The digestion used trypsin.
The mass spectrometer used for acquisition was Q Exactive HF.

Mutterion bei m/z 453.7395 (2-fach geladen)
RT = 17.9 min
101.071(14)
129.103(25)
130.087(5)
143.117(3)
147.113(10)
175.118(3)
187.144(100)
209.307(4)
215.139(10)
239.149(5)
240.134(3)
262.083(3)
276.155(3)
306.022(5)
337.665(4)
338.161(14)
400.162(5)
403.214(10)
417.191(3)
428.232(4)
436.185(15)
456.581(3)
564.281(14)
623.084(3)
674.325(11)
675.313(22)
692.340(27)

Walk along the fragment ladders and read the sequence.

The neutral mass calculated from the precursor m/z 453.7395 and charge 2+ is 905.464 Da.

y ladder, starting at 19.018 for water plus a proton, read from the C-terminus:
y1 147.113: +128.095 = K
y2 276.155: +129.042 = E
y3 436.185: +160.030 = C(+57.02)
y4 564.281: +128.096 = K
y5 692.340: +128.059 = Q
Remaining mass between the last y ion and MH+: 214.13 = possibly L/I + T

Putting the steps together: <gap 214.13>QKC(+57.02)EK. This is not a full sequence.

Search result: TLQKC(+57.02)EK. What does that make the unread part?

- TL: calculated 214.132, observed 214.13
Calculated mass 905.464 Da; observed 905.464 Da.

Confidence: almost certain
Identified fragments:
Imm-Q: 101.07
y(1)-H2O: 129.10
y(1)-NH3: 130.09
y(1): 147.11
a(2): 187.14
b(2): 215.14
y(2): 276.16
y(5)-H2O++: 337.67
y(5)-NH3++: 338.16
y(6)++: 403.21
int(QKC(+57.02)): 417.19
y(3): 436.19
y(4): 564.28
y(5)-H2O: 674.33
y(5)-NH3: 675.31
y(5): 692.34